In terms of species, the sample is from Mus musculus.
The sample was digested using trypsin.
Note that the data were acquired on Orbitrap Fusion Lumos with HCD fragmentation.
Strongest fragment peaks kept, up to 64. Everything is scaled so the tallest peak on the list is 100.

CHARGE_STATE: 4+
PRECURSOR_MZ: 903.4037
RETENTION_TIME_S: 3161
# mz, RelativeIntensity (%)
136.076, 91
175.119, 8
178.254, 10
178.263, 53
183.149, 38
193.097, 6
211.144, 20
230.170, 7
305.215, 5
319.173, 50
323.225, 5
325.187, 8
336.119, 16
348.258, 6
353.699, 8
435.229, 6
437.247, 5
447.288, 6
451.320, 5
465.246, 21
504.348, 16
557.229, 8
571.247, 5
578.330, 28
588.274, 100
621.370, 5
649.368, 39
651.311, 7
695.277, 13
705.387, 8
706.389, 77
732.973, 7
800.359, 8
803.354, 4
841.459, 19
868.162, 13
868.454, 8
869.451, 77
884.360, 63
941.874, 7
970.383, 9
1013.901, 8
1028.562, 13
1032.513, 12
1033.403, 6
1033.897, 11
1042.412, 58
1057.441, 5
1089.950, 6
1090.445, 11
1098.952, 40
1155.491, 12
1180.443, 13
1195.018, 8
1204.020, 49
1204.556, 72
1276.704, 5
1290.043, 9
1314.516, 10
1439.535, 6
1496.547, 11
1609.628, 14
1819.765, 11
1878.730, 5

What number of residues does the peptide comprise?
Residues: 30.

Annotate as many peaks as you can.
y1 = 175.119; y3 = 319.173; y6 = 588.274; y8 = 800.359; y10 = 1057.441; y12 = 1314.516; y15++ = 884.360; y16++ = 941.874; y17++ = 970.383; y18++ = 1013.901; y19++ = 1042.412; y19+++ = 695.277; y20++ = 1098.952; y20+++ = 732.973; y21++ = 1155.491; y22++ = 1204.020; y24++ = 1290.043; b1 = 465.246; b2 = 578.330; b3 = 649.368; b4 = 706.389; b5 = 869.451; b6 = 1032.513; b8 = 1204.556; y6-NH3 = 571.247; y19-H2O++ = 1033.403; y19-NH3++ = 1033.897; y20-H2O++ = 1089.950; y20-NH3++ = 1090.445; y22-H2O++ = 1195.018; a1 = 437.247; a3 = 621.370; a5 = 841.459; internal-PI-CO = 183.149; internal-PI = 211.144; internal-YGD = 336.119; immonium Y = 136.076; intact tag = 305.215

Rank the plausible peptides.
[TMTpro]-C[Carbamidomethyl]LAGYYGDPIIGSGDHC[Carbamidomethyl]RPC[Carbamidomethyl]PC[Carbamidomethyl]PDGPDSGR - high, 99%

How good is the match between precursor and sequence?
The calculated value is m/z 903.4027, and the resulting error is +1.1 ppm.

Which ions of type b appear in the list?
b1, b2, b3, b4, b5, b6 and b8.

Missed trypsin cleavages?
It has none.